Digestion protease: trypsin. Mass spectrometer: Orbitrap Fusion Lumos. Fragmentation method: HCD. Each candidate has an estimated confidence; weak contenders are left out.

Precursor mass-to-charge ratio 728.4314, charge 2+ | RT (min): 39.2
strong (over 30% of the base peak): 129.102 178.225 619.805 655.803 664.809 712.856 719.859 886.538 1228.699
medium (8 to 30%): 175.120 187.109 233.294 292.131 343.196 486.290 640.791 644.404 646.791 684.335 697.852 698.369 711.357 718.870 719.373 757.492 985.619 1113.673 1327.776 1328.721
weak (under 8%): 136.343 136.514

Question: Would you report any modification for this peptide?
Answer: No, there is none to report.

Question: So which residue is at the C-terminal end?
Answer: R, arginine.

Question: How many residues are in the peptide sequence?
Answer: Residues: 13.

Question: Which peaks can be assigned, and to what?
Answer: 1228.699 -> y11, 886.538 -> y8, 1327.776 -> y12, 985.619 -> y9, 644.404 -> y6, 1113.673 -> y10, 175.120 -> y1, 757.492 -> y7, 343.196 -> b3

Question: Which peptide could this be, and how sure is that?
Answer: {"KVDQVEILIATAR": 0.99}

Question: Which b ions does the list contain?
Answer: b3.

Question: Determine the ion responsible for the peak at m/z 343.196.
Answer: m/z: 343.196 | Ion: b3 | Description: the first 3 residues (KVD), charge 1+